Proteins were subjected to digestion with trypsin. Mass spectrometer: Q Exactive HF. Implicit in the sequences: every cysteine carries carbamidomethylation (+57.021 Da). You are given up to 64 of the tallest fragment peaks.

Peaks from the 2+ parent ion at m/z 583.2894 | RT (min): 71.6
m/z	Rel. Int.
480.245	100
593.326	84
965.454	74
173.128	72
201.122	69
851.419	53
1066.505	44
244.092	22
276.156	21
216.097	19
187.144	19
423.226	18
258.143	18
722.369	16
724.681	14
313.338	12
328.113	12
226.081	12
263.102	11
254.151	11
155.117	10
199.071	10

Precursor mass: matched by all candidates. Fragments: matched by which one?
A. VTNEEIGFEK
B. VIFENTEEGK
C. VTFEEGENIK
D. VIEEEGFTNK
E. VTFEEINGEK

Option: A; peptide: VTNEEIGFEK.

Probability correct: 99%
Marked peaks: 276.156 [y2 +EK], 423.226 [y3 +F], 480.245 [y4 +G], 593.326 [y5 +I], 722.369 [y6 +E], 851.419 [y7 +E], 965.454 [y8 +N], 1066.505 [y9 +T], 201.122 [b2 +VT], 258.143 [y2-H2O], 173.128 [a2], 216.097 [TN internal], 226.081 [NE-H2O internal], 244.092 [NE internal]